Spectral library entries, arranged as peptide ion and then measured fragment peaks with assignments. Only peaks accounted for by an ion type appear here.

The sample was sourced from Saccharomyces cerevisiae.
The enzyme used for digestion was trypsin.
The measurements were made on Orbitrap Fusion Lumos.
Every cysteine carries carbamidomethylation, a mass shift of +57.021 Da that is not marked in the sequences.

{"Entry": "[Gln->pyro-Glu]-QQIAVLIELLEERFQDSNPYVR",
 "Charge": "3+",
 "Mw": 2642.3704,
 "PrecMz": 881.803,
 "moz": [120.081, 175.119, 185.129, 199.180, 212.104, 215.139, 227.176, 233.128, 240.098, 243.134, 257.161, 261.123, 284.197, 325.187, 353.181, 356.218, 397.281, 424.218, 469.302, 495.295, 517.276, 523.285, 534.304, 631.321, 636.379, 641.320, 648.348, 705.843, 735.379, 770.362, 826.906, 850.406, 875.798, 883.448, 938.966, 946.005, 946.505, 947.970, 978.463, 996.006, 1004.512, 1046.544, 1047.047, 1052.049, 1052.547, 1055.555, 1061.054, 1102.081, 1110.588, 1125.533, 1146.107, 1185.614, 1193.645, 1202.649, 1258.161, 1264.608, 1393.649, 1522.694, 1635.779],
 "intensity": [3, 21, 2, 3, 2, 3, 2, 2, 10, 4, 2, 3, 5, 12, 39, 5, 3, 45, 2, 3, 7, 21, 13, 3, 9, 13, 4, 28, 75, 10, 12, 8, 24, 28, 5, 2, 3, 40, 7, 3, 56, 2, 4, 3, 5, 8, 100, 2, 41, 11, 56, 3, 2, 48, 2, 3, 4, 3, 2],
 "label": ["imm. F", "y(1)", "internal IA", "internal LI-CO", "a(2)", "internal IE-CO", "internal LI", "internal PY-CO", "b(2)", "internal IE", "y(2)-NH3", "internal PY", "internal IAV", "a(3)", "b(3)", "internal LIE", "internal IAVL", "b(4)", "internal LIEL", "a(5)", "y(4)-NH3", "b(5)", "y(4)", "y(5)-NH3", "b(6)", "y(10) 2+", "y(5)", "y(11) 2+", "y(6)", "y(12) 2+", "y(13) 2+", "y(7)", "precursor-H2O 3+", "y(14) 2+", "y(15)-H2O 2+", "b(16)-H2O 2+", "b(16)-H2O 2+ iso1", "y(15) 2+", "y(8)", "y(16)-NH3 2+", "y(16) 2+", "b(18)-H2O 2+", "b(18)-H2O 2+ iso1", "y(17)-H2O 2+", "y(17)-NH3 2+", "b(18) 2+", "y(17) 2+", "y(18)-NH3 2+", "y(18) 2+", "y(9)", "y(19) 2+", "b(20) 2+", "y(20)-H2O 2+", "y(20) 2+", "y(21)-NH3 2+", "y(10)-NH3", "y(11)-NH3", "y(12)-NH3", "y(13)-NH3"]}
P(correct): 0.90